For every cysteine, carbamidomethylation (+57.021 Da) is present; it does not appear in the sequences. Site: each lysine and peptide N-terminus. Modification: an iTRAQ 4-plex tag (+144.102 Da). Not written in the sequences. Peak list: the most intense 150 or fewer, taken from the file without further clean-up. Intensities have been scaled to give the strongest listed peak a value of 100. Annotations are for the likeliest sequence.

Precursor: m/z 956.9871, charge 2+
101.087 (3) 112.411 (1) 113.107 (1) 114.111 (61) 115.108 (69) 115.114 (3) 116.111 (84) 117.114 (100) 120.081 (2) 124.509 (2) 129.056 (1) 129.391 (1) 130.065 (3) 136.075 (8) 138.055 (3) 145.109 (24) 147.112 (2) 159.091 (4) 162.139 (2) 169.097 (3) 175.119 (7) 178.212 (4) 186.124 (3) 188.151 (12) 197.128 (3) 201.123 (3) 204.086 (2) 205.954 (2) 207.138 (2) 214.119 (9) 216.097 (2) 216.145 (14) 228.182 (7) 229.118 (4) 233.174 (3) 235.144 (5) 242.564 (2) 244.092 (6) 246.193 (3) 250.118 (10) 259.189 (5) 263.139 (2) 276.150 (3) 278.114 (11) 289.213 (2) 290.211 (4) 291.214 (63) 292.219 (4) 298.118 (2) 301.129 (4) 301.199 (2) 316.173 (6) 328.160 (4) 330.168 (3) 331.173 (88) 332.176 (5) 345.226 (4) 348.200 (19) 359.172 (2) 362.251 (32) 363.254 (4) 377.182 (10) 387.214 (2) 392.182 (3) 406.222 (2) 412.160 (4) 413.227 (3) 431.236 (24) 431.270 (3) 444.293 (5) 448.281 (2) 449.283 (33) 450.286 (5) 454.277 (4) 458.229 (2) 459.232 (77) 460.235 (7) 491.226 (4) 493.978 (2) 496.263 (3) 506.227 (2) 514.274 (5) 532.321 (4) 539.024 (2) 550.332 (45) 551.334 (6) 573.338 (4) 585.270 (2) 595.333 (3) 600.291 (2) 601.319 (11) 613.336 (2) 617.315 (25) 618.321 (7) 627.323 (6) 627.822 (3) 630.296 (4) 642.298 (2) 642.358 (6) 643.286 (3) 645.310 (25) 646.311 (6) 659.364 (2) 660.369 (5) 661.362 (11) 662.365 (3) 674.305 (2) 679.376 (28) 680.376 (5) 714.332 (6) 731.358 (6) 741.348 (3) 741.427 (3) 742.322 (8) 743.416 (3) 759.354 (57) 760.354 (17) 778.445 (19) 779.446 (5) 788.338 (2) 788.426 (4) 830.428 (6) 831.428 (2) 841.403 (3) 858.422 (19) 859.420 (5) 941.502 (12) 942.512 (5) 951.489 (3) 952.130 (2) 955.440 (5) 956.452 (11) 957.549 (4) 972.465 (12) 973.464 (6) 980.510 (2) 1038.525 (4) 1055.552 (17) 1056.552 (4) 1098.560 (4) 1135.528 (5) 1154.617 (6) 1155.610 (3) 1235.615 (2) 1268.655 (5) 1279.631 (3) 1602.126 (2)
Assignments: 114.11: tag reporter, 115.11: tag reporter, 115.11: tag reporter, 116.11: tag reporter, 117.11: tag reporter, 136.08: immonium Y, 145.11: tag ion, 159.09: immonium W, 186.12: int. NV-CO, 188.15: a1+, 201.12: int. VE-CO, 214.12: int. NV, 216.10: int. DQ-CO, 216.15: b1+, 229.12: int. VE, 235.14: int. YV-CO, 244.09: int. DQ, 250.12: int. NY-CO, 263.14: int. YV, 278.11: int. NY, 291.21: y1+, 292.22: y1+ iso1, 301.13: int. WN, 328.16: int. NVN, 330.17: int. VET, 331.17: b2+, 332.18: b2+ iso1, 345.23: y2-NH3+, 362.25: y2+, 363.25: y2+ iso1, 377.18: int. VNY, 392.18: int. YVE, 431.24: a3+, 431.27: y3-H2O+, 449.28: y3+, 450.29: y3+ iso1, 459.23: b3+, 460.24: b3+ iso1, 491.23: int. NVNY, 506.23: int. NYVE, 532.32: y4-H2O+, 550.33: y4+, 551.33: y4+ iso1, 617.32: a4+, 618.32: a4+ iso1, 645.31: b4+, 646.31: b4+ iso1, 661.36: y5-H2O+, 662.37: y5-H2O+ iso1, 679.38: y5+, 680.38: y5+ iso1, 731.36: a5+, 741.35: b5-H2O+, 742.32: b5-NH3+, 759.35: b5+, 760.35: b5+ iso1, 778.45: y6+, 779.45: y6+ iso1, 830.43: a6+, 831.43: a6+ iso1, 841.40: b6-NH3+, 858.42: b6+, 859.42: b6+ iso1, 941.50: y7+, 942.51: y7+ iso1, 972.47: b7+, 973.46: b7+ iso1, 1038.53: y8-NH3+, 1055.55: y8+, 1056.55: y8+ iso1, 1135.53: b8+, 1154.62: y9+, 1268.66: y10+
Suggested sequence: ADQWNVNYVETSAK
How sure: 0.99
Mods: only the fixed ones; Formula: C79[13C]6H129N21[15N]2O27; Mass error: +1.4 ppm; Explained intensity: 82%; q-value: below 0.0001

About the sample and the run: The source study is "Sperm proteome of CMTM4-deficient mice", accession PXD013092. The sample under study is from Mus musculus. Sample details: material: sperm; itraq mix: Cmtm4 knockout and wild type. For digestion, trypsin was used. Which instrument? Q Exactive.